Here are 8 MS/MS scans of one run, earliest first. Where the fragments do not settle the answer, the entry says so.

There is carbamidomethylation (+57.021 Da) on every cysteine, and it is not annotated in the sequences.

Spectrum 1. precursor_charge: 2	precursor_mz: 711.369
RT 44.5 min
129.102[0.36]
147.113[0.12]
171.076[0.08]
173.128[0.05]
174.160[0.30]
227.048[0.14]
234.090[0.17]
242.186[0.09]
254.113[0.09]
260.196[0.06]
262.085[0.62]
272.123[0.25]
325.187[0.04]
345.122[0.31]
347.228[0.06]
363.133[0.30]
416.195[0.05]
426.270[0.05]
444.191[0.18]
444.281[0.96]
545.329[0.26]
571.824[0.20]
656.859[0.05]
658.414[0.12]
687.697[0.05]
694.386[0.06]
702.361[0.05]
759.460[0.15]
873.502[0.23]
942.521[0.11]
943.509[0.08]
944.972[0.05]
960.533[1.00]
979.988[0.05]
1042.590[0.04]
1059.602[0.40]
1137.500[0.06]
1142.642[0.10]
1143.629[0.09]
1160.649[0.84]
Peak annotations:
147.113: y(1)
260.196: y(2)
347.228: y(3)
444.281: y(4)
545.329: y(5)
658.414: y(6)
759.460: y(7)
873.502: y(8)
960.533: y(9)
1059.602: y(10)
1160.649: y(11)
262.085: b(2)
363.133: b(3)
129.102: y(1)-H2O
242.186: y(2)-H2O
426.270: y(4)-H2O
942.521: y(9)-H2O
943.509: y(9)-NH3
1142.642: y(11)-H2O
1143.629: y(11)-NH3
571.824: y(11)-H2O++
345.122: b(3)-H2O
444.191: b(4)-H2O
234.090: a(2)
702.361: precursor-H2O++
Matches:
1. TCTVSNTLTPSIK, 0.99

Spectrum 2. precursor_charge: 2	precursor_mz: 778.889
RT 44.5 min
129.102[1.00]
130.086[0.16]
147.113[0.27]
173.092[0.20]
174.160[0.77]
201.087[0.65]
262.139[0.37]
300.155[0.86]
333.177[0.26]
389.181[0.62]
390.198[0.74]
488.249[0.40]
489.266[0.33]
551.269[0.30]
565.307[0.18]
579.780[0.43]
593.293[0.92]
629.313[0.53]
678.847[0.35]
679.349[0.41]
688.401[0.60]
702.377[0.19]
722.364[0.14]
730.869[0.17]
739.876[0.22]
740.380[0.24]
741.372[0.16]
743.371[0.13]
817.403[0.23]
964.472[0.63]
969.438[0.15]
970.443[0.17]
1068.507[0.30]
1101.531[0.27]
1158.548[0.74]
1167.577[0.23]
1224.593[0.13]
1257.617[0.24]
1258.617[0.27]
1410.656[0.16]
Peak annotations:
147.113: y(1)
262.139: y(2)
333.177: y(3)
390.198: y(4)
489.266: y(5)
702.377: y(7)
817.403: y(8)
964.472: y(9)
1101.531: y(10)
551.269: y(10)++
1158.548: y(11)
579.780: y(11)++
1257.617: y(12)
629.313: y(12)++
678.847: y(13)++
743.371: y(14)++
201.087: b(2)
300.155: b(3)
969.438: b(9)
1068.507: b(10)
1167.577: b(11)
1224.593: b(12)
1410.656: b(14)
129.102: y(1)-H2O
130.086: y(1)-NH3
722.364: b(7)-H2O
173.092: a(2)
679.349: y(13)++ isotope
970.443: b(9) isotope
1258.617: y(12) isotope
Matches:
1. AEVVGHFDNVVGADK, 0.99

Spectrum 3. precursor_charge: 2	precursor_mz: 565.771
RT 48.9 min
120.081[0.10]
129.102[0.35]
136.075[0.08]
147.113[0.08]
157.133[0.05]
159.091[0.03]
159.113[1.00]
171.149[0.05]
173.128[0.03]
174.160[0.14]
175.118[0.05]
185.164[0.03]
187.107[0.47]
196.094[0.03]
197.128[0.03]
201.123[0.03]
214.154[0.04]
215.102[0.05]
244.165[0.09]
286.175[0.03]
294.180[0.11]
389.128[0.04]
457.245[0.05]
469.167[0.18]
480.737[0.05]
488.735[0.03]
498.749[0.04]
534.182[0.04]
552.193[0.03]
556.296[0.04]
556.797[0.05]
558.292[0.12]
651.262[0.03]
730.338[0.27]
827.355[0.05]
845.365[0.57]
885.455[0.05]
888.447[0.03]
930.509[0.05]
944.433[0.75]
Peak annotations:
147.113: y(1)
294.180: y(2)
457.245: y(3)
558.292: y(4)
730.338: y(6)
845.365: y(7)
944.433: y(8)
187.107: b(2)
286.175: b(3)
129.102: y(1)-H2O
827.355: y(7)-H2O
159.113: a(2)
215.102: int VD
389.128: int DGDT
120.081: immonium F
136.075: immonium Y
Matches:
1. SVVDGDTYFK, 0.99

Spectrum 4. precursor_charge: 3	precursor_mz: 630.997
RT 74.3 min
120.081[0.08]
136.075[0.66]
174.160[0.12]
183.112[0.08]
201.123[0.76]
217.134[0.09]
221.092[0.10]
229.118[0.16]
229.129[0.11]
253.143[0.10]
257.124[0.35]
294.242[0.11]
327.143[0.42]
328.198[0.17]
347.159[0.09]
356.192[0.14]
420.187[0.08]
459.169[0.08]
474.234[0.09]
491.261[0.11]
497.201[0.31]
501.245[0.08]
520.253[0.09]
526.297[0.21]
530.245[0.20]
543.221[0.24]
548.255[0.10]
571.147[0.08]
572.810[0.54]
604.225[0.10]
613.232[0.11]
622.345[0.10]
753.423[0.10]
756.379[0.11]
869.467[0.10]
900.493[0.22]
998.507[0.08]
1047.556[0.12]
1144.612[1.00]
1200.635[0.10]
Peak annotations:
526.297: y(4)
753.423: y(6)
900.493: y(7)
1047.556: y(8)
1144.612: y(9)
572.810: y(9)++
622.345: y(10)++
229.118: b(2)
201.123: a(2)
221.092: int YG
257.124: int GAGA
491.261: int VPFF
520.253: int PFFQ
756.379: int PFFQVH
120.081: immonium F
136.075: immonium Y
Matches:
1. N[Deamidated]LYGAGAVPFFQVHLEK, 0.85

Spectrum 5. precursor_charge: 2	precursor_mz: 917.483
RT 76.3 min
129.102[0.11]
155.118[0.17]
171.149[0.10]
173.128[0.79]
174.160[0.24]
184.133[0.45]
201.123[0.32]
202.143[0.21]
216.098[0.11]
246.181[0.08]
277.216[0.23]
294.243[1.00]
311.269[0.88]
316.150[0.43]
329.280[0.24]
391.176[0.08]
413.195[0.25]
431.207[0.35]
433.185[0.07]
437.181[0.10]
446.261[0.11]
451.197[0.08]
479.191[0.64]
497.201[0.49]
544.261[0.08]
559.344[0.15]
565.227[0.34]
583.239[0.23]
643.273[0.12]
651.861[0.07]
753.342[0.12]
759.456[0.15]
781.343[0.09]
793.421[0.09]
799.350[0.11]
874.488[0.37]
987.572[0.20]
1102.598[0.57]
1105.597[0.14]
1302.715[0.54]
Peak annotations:
793.421: y(7)
1105.597: y(10)
216.098: b(2)
Matches:
1. SQIASEIAQLSGFDVIR, 0.25

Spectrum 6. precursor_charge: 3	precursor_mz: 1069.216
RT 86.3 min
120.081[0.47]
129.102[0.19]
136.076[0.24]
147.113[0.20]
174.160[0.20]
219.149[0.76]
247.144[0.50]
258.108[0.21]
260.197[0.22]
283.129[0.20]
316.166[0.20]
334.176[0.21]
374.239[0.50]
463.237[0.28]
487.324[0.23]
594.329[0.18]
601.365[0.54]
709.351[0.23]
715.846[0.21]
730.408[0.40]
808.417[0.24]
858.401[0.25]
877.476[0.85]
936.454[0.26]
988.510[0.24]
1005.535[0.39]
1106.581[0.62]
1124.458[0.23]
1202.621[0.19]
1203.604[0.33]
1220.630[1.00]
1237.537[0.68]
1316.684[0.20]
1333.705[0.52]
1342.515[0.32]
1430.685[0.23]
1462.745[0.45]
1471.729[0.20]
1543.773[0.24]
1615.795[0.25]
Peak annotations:
147.113: y(1)
260.197: y(2)
374.239: y(3)
487.324: y(4)
601.365: y(5)
730.408: y(6)
877.476: y(7)
1005.535: y(8)
1106.581: y(9)
1220.630: y(10)
1333.705: y(11)
1462.745: y(12)
247.144: b(2)
334.176: b(3)
594.329: b(5)
709.351: b(6)
808.417: b(7)
1430.685: b(12)
715.846: b(12)++
1543.773: b(13)
936.454: b(16)++
129.102: y(1)-H2O
988.510: y(8)-NH3
1202.621: y(10)-H2O
1203.604: y(10)-NH3
1316.684: y(11)-NH3
316.166: b(3)-H2O
463.237: b(4)-H2O
219.149: a(2)
258.108: int QE
120.081: immonium F
136.076: immonium Y
Matches:
1. FVSFIDVDKYDTLAQELNTQFENLNLK at M+1, 0.90

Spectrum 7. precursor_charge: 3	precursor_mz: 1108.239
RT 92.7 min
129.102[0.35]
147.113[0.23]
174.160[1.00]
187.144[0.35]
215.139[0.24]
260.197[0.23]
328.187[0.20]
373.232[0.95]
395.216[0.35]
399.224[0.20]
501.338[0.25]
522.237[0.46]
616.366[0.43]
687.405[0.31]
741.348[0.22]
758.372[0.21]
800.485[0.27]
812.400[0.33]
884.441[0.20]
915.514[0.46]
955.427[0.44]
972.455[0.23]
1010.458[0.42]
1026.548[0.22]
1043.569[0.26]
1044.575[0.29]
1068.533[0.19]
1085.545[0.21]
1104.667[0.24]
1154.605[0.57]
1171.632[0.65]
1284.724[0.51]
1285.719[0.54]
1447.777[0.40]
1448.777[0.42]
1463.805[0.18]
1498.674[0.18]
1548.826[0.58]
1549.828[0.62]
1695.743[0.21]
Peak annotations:
147.113: y(1)
260.197: y(2)
187.144: y(3)++
501.338: y(4)
616.366: y(5)
687.405: y(6)
800.485: y(7)
915.514: y(8)
1043.569: y(9)
1171.632: y(10)
1284.724: y(11)
1447.777: y(12)
1548.826: y(13)
215.139: b(2)
758.372: b(7)
972.455: b(9)
1085.545: b(10)
129.102: y(1)-H2O
1026.548: y(9)-NH3
1154.605: y(10)-NH3
741.348: b(7)-NH3
955.427: b(9)-NH3
328.187: int DVL
1044.575: y(9) isotope
1285.719: y(11) isotope
1448.777: y(12) isotope
1549.828: y(13) isotope
Matches:
1. TINTDNVDVLLDSGTTITYLQQDLADQIIK at M+2, 0.98

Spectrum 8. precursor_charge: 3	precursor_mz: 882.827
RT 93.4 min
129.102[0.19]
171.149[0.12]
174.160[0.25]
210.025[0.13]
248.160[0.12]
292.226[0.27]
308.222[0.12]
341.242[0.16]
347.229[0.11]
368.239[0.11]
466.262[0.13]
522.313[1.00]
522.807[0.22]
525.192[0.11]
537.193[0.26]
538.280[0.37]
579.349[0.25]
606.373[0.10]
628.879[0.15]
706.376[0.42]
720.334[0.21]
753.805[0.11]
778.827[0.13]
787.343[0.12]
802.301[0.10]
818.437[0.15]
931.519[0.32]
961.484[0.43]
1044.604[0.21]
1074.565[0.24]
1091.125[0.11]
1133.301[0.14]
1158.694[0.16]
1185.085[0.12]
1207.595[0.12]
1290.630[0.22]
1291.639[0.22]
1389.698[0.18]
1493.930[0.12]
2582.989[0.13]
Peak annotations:
248.160: y(2)
347.229: y(3)
720.334: y(6)
961.484: y(8)
1074.565: y(9)
1290.630: y(11)
1389.698: y(12)
818.437: b(7)
931.519: b(8)
466.262: b(8)++
1044.604: b(9)
522.807: b(9)++
579.349: b(10)++
628.879: b(11)++
129.102: y(1)-H2O
1291.639: y(11) isotope
Matches:
1. VLDKYAQILLVVSEIIQDEEVTK at M+1, 0.99

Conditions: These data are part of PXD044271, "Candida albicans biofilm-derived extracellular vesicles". The sample is from Candida albicans. Proteomic identification of proteins carried by extracellular vesicles isolated from 48-h biofilms of Candida albicans, used to study the vesicles' roles in caspofungin tolerance, biofilm detachment and proteolytic activity. The deposited run covers vesicles from strain SC5314. Experimental condition: strain: SC5314; material: biofilm-derived extracellular vesicles; medium: RPMI 1640 with HEPES; time: 48 h biofilm growth. The peptides result from digestion with trypsin. Source instrument: Q Exactive HF.